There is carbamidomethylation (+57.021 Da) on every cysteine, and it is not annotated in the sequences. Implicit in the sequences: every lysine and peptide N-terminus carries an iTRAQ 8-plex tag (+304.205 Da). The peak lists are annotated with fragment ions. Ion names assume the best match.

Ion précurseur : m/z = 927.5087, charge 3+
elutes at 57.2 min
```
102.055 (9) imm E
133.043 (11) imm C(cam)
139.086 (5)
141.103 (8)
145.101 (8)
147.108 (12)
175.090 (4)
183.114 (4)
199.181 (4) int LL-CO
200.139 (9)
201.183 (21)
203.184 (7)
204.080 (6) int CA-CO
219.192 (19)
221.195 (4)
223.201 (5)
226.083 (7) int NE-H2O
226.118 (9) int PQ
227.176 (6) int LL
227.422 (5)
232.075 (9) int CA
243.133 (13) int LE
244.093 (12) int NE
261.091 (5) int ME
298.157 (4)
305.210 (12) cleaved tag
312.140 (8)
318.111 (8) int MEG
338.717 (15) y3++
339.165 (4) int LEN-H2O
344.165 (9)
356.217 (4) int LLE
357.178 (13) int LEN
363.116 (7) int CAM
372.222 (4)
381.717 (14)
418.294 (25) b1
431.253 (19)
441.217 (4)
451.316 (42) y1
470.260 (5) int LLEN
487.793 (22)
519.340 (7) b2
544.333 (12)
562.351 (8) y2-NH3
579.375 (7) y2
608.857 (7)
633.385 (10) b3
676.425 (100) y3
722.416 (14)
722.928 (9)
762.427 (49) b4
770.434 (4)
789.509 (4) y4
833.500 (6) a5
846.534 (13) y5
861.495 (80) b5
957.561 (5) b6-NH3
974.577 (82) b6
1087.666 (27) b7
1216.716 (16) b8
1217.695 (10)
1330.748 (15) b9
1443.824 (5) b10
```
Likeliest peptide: LTNEVLLENICAMEGLPQK (secure, 99%)
Modified residues: only the fixed ones | Calculated mass: 2779.5073 Da | Error: -1.1 ppm | Matched intensity: 73% | Cleavages seen: 15 of 18 | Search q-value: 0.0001 | Observed mass: 2779.504 Da | Order not shown by the fragments: C11-E14

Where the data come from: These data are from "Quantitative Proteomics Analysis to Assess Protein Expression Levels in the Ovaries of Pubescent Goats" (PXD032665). Species sampled: Capra hircus. Conditions of this sample: strain: Anhui white goat; material: ovary; itraq mix: prepubertal and pubertal ovaries. The proteins were cleaved with trypsin. The mass spectrometer used for acquisition was Q Exactive HF.